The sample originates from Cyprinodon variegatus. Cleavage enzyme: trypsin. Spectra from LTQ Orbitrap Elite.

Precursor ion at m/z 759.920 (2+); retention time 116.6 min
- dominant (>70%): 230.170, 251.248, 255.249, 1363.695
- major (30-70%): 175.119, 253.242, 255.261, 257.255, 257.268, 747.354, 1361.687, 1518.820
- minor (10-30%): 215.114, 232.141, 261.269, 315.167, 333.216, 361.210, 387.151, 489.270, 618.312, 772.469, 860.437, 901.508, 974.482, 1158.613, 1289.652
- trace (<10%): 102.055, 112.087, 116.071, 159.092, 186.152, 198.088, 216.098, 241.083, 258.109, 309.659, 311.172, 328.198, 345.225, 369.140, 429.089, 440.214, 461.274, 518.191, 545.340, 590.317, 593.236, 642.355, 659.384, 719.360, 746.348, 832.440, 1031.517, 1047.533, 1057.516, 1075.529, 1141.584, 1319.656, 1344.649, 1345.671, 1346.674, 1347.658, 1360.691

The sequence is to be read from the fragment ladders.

For the precursor at m/z 759.920 in charge state 2+, the neutral mass is 1517.825 Da.

Starting from water plus a proton (19.018), the y series reads from the C-terminus:
y1 175.119: +156.101 = R
y2 232.141: +57.022 = G
y3 345.225: +113.084 = L/I
y5 545.340: +200.115 = a gap that fits L/I + S, or T + V (order open)
y6 659.384: +114.044 = N
y7 772.469: +113.085 = L/I
y8 901.508: +129.039 = E
y10 1158.613: +257.105 = a gap that fits A + W, or E + Q (order open)
Difference between MH+ and the last y ion: 360.22 = M with the terminal +229.16

The b ions, taken from the N-terminus, build up from a proton (1.007):
b1 361.210: +360.203 = M with the terminal +229.16
b2 489.270: +128.060 = Q
b3 618.312: +129.042 = E
b4 747.354: +129.042 = E
b5 860.437: +113.083 = L/I
b6 974.482: +114.045 = N
b7 1075.529: +101.047 = T

The complement of y 345.225 lies 99.09 from b 1075.529: V

(+229.16)-MQEEINTVIGR is the matched peptide, and its calculated mass is 1517.807 Da. The ladders do not distinguish L from I.

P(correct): 0.90
Ion assignments:
* 175.119 = y1 +R
* 232.141 = y2 +G
* 345.225 = y3 +I
* 545.340 = y5 +TV
* 659.384 = y6 +N
* 772.469 = y7 +I
* 901.508 = y8 +E
* 1158.613 = y10 +QE
* 361.210 = b1 +(+229.16)-M
* 489.270 = b2 +Q
* 618.312 = b3 +E
* 747.354 = b4 +E
* 860.437 = b5 +I
* 974.482 = b6 +N
* 1075.529 = b7 +T
* 215.114 = y2-NH3
* 328.198 = y3-NH3
* 642.355 = y6-NH3
* 1141.584 = y10-NH3
* 1057.516 = b7-H2O
* 333.216 = a1
* 461.274 = a2
* 590.317 = a3
* 719.360 = a4
* 832.440 = a5
* 1047.533 = a7
* 1518.820 = prec
* 315.167 = int. NTV
* 369.140 = int. QEE-H2O
* 387.151 = int. QEE
* 102.055 = imm. E
* 112.087 = imm. R-NH3
* 230.170 = intact tag